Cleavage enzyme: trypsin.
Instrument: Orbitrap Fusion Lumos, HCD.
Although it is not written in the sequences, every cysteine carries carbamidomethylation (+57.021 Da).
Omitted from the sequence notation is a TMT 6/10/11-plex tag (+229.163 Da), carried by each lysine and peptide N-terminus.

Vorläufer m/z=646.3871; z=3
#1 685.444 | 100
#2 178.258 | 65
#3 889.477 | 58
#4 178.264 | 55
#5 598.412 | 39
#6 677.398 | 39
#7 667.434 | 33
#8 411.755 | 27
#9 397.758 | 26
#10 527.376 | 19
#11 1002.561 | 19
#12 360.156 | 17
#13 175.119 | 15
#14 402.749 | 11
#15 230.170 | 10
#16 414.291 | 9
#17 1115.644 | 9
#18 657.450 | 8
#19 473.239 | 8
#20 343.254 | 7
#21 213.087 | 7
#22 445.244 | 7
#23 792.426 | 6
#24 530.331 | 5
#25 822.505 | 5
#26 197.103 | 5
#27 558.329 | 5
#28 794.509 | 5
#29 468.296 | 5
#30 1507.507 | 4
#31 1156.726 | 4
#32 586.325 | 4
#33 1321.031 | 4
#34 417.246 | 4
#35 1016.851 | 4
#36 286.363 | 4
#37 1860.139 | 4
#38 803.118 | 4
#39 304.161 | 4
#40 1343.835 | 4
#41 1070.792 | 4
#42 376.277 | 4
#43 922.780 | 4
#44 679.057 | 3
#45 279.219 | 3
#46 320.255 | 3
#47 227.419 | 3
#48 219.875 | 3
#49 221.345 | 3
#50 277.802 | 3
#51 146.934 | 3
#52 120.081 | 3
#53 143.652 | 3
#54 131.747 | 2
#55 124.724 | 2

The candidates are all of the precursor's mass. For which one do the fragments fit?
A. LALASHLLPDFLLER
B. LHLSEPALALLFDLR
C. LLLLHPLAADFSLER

Choose A, LALASHLLPDFLLER. For the b and y ions, the match counts are 19 for A, 2 for B and 4 for C.

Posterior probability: 99%
Fragment ions: 685.444 b5+; 889.477 y7+; 598.412 b4+; 677.398 y5+; 667.434 b5-H2O+; 411.755 b6++; 527.376 b3+; 1002.561 y8+; 360.156 int(PDF); 175.119 y1+; 402.749 b6-H2O++; 230.170 intact tag; 414.291 b2+; 1115.644 y9+; 657.450 a5+; 473.239 int(LPDF); 343.254 b1+; 213.087 int(PD); 445.244 y7++; 792.426 y6+; 530.331 y4+; 822.505 b6+; 558.329 y9++; 794.509 a6+; 468.296 b7++; 586.325 int(PDFLL); 417.246 y3+; 304.161 y2+; 120.081 immonium F